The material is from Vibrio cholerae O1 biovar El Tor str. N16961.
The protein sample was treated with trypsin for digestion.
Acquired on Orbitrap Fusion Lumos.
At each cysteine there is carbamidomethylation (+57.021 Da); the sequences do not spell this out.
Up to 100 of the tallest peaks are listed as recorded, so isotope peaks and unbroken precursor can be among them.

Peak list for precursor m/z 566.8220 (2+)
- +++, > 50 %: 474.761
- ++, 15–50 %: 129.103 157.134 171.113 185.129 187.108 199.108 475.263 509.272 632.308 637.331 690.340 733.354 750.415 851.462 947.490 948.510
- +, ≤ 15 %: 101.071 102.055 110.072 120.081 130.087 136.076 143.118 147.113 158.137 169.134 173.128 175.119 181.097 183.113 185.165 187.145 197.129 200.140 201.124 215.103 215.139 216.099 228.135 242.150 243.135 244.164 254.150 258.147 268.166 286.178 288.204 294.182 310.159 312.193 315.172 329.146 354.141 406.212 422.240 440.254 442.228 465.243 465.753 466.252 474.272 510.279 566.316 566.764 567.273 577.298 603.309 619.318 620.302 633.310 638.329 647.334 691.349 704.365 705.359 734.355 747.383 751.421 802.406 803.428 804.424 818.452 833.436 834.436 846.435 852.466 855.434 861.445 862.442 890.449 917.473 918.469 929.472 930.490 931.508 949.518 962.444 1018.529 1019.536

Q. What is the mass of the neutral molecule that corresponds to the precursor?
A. 1131.629 Da. Working: subtract the proton mass 1.00728 from the m/z, then multiply by 2.

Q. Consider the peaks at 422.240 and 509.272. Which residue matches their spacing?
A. For a gap of 87.032, the match is serine (S), with residue mass 87.032.

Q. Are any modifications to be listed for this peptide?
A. Nope.

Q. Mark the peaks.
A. 101.071 [Imm-Q]; 120.081 [Imm-F]; 129.103 [y1-H2O]; 130.087 [y1-NH3]; 147.113 [y1]; 157.134 [a2]; 158.137 [a2 13C]; 171.113 [int(PT-CO)]; 181.097 [int(PT-H2O)]; 185.129 [b2]; 187.145 [int(TI-CO)]; 197.129 [int(TI-H2O)]; 199.108 [int(PT)]; 215.139 [int(TI)]; 216.099 [int(QS)]; 242.150 [int(IQ)]; 294.182 [y2]; 312.193 [int(PTI)]; 422.240 [y3]; 465.753 [y8-H2O^2+]; 466.252 [y8-H2O^2+ 13C]; 474.761 [y8^2+]; 475.263 [y8^2+ 13C]; 509.272 [y4]; 510.279 [y4 13C]; 619.318 [y5-H2O]; 620.302 [y5-NH3]; 637.331 [y5]; 638.329 [y5 13C]; 750.415 [y6]; 751.421 [y6 13C]; 851.462 [y7]; 852.466 [y7 13C]; 948.510 [y8]; 949.518 [y8 13C]

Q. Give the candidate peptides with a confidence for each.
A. LAPTIQSQFK
Match confidence: 99%
Lower-ranked matches: -
Probably co-isolated: AITLTPEMQK (2+, m/z 566.31): 286.178 [b3]; 406.212 [y3]; 632.308 [y5]; 733.354 [y6]; 846.435 [y7]; 947.490 [y8]